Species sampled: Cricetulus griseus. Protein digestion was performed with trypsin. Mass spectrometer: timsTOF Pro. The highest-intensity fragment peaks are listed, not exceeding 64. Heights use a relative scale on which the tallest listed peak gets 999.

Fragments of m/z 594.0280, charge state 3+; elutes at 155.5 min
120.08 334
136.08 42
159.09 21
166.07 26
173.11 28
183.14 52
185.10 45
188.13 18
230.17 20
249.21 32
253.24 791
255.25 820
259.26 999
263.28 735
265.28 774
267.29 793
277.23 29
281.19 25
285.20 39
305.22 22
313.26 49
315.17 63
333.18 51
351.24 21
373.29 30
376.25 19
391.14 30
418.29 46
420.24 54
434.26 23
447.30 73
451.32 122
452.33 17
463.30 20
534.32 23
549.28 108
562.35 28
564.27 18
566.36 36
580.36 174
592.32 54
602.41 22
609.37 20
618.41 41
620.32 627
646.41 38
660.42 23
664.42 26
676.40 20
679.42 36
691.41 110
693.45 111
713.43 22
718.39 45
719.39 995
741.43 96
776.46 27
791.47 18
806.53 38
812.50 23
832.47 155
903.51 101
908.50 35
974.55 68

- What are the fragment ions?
  420.24 (b1), 451.32 (y1), 549.28 (b2), 562.35 (y2-H2O), 580.36 (y2), 592.32 (a3), 620.32 (b3), 693.45 (y3), 719.39 (b4), 806.53 (y4), 832.47 (b5), 903.51 (b6), 974.55 (b7)

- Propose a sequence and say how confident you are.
  [+304.2071]-DEAVIAALLEK[+304.2071] [99%]